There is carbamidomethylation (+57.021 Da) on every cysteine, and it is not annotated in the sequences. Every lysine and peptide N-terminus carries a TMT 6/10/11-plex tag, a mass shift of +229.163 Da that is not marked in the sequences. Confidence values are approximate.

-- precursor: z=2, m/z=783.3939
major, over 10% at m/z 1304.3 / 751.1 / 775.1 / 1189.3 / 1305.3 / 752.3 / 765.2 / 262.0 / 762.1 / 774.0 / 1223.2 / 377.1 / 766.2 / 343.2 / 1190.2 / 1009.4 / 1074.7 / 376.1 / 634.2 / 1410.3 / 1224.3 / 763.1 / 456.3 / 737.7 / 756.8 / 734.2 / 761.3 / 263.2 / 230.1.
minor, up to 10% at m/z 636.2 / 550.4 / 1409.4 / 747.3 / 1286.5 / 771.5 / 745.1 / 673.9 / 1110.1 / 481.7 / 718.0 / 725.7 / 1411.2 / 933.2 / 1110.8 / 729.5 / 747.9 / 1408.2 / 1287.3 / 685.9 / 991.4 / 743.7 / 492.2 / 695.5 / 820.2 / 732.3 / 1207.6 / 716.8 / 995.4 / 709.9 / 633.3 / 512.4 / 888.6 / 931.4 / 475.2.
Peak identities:
mz,ion
262.0,y2 +SR
377.1,y3 +D
492.2,y4 +D
1009.4,y9
1223.2,y11 +LT
343.2,b1 +I
456.3,b2 +L
888.6,b6
1074.7,b8 +SV
1189.3,b9 +D
1304.3,b10 +D
475.2,y4-NH3
991.4,y9-H2O
1286.5,b10-H2O
1190.2,b9 iso1
1224.3,y11 iso1
1287.3,b10-H2O iso1
1305.3,b10 iso1
Candidates: {"ILTCNGSVDDSR": 0.99}
PTMs: only the fixed ones | Elemental formula: C60[13C]4H109N18[15N]O24S | Backbone bonds with an ion: 7 of 11 | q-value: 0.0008 | Precursor neutral mass: 1564.773 Da

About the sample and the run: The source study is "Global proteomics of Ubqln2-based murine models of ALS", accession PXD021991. The study covers Homo sapiens and Mus musculus. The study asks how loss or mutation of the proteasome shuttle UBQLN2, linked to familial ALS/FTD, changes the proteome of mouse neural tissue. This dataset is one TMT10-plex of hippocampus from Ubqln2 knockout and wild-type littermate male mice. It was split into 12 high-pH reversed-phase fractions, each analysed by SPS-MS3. Urea lysis, reduction/alkylation, methanol-chloroform precipitation, LysC/trypsin digestion, TMT10-plex labelling, basic-pH reversed-phase fractionation (12 fractions), nanoLC C18 with SPS-MS3 on an Orbitrap Fusion. Recorded for this sample: material: hippocampus; tmt channels: Ubqln2 knockout and wild type littermates mixed; method: TMT10-plex SPS-MS3, Orbitrap Fusion; fraction: 5. The sample was digested using trypsin. Dissociation method: CID. Expect fragment mass errors of up to 0.5 m/z.